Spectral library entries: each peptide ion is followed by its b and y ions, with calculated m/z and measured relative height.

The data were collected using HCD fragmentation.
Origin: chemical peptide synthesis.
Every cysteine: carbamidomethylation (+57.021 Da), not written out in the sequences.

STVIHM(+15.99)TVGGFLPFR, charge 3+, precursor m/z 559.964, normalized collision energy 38
175.119   49 (y1)
189.087   24 (b2)
210.124   11 (y3 2+)
322.187   12 (y2)
419.240   96 (y3)
532.324   29 (y4)
538.298   9 (b5)
639.327   3 (y11 2+)
679.393   10 (y5)
685.334   4 (b6)
736.414   20 (y6)
786.381   5 (b7)
793.436   100 (y7)
892.504   12 (y8)
993.552   13 (y9)
999.493   4 (b10)

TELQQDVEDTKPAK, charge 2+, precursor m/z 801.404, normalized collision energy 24
147.113   6 (y1)
218.150   2 (y2)
231.098   48 (b2)
315.203   70 (y3)
344.182   23 (b3)
443.298   12 (y4)
472.240   20 (b4)
544.345   32 (y5)
565.788   2 (y10 2+)
600.299   14 (b5)
629.817   27 (y11 2+)
659.372   12 (y6)
686.359   100 (y12 2+)
715.326   13 (b6)
750.881   5 (y13 2+)
788.415   25 (y7)
814.394   13 (b7)
887.483   24 (y8)
943.437   10 (b8)
1002.510   44 (y9)
1058.464   14 (b9)
1130.569   50 (y10)
1159.511   12 (b10)
1258.627   20 (y11)
1287.606   13 (b11)
1371.711   9 (y12)
1455.696   4 (b13)

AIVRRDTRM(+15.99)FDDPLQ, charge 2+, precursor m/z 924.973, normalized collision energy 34
147.076   18 (y1)
185.128   9 (b2)
357.213   24 (y3)
440.298   17 (b4)
472.240   9 (y4)
484.791   13 (b8 2+)
596.399   17 (b5)
631.843   5 (b10 2+)
689.356   72 (b11 2+)
711.426   31 (b6)
746.870   100 (b12 2+)
1138.520   11 (y9)

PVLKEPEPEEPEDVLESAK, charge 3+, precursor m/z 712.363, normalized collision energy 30
147.113   11 (y1)
197.128   36 (b2)
218.150   4 (y2)
305.182   12 (y3)
310.213   13 (b3)
332.705   2 (b6 2+)
397.226   14 (b7 2+)
434.225   13 (y4)
438.307   9 (b4)
445.753   11 (b8 2+)
494.253   89 (y9 2+)
510.274   24 (b9 2+)
547.309   19 (y5)
558.775   2 (y10 2+)
567.350   22 (b5)
574.795   24 (b10 2+)
623.296   3 (y11 2+)
646.377   12 (y6)
664.403   4 (b6)
671.822   31 (y12 2+)
761.404   24 (y7)
784.870   3 (y14 2+)
793.445   43 (b7)
890.447   21 (y8)
913.439   5 (y16 2+)
969.981   13 (y17 2+)
987.499   100 (y9)
1019.515   15 (y18 2+)
1019.541   15 (b9)
1116.542   16 (y10)
1148.583   19 (b10)
1245.584   7 (y11)
1342.637   10 (y12)
1568.733   4 (y14)

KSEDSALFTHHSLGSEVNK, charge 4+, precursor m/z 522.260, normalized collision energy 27
147.113   8 (y1)
173.092   2 (b3 2+)
261.156   8 (y2)
288.653   2 (y5 2+)
309.640   1 (b6 2+)
360.224   7 (y3)
366.182   2 (b7 2+)
373.706   2 (y7 2+)
403.539   3 (y11 3+)
417.222   1 (y8 2+)
447.546   8 (b12 3+)
452.562   25 (y12 3+)
460.204   6 (b4)
485.241   5 (b13 3+)
485.751   6 (y9 2+)
489.267   4 (y4)
490.256   21 (y13 3+)
504.248   9 (b14 3+)
513.935   4 (y14 3+)
533.258   2 (b15 3+)
542.946   4 (y15 3+)
547.236   16 (b5)
554.281   19 (y10 2+)
576.299   9 (y5)
581.288   2 (y16 3+)
604.805   47 (y11 2+)
609.295   3 (b17 3+)
618.273   68 (b6)
627.299   5 (b11 2+)
633.320   29 (y6)
647.310   4 (b18 3+)
653.313   13 (y18 3+)
670.815   9 (b12 2+)
678.339   100 (y12 2+)
731.357   26 (b7)
734.881   33 (y13 2+)
746.404   4 (y7)
755.868   2 (b14 2+)
770.399   2 (y14 2+)
813.915   3 (y15 2+)
833.436   16 (y8)
863.905   3 (b16 2+)
871.429   4 (y16 2+)
878.425   2 (b8)
970.495   8 (y9)

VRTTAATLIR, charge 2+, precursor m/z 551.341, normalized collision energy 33
175.119   100 (y1)
256.177   21 (b2)
288.203   5 (y2)
300.677   1 (b6 2+)
351.201   5 (b7 2+)
357.224   4 (b3)
401.287   4 (y3)
407.743   3 (b8 2+)
458.272   1 (b4)
464.285   2 (b9 2+)
501.806   12 (y9 2+)
502.335   8 (y4)
573.372   14 (y5)
600.346   7 (b6)
644.409   16 (y6)
701.394   20 (b7)
745.457   18 (y7)
814.478   35 (b8)
846.504   52 (y8)
927.562   20 (b9)

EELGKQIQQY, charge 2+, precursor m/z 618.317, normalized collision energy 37
182.081   100 (y1)
259.092   99 (b2)
279.150   5 (b5 2+)
310.140   24 (y2)
343.179   1 (b6 2+)
372.177   8 (b3)
429.198   4 (b4)
438.198   4 (y3)
551.282   1 (y4)
557.293   6 (b5)
679.341   1 (y5)
685.352   16 (b6)
798.436   9 (b7)
807.436   2 (y6)
864.457   8 (y7)
926.494   3 (b8)
977.541   4 (y8)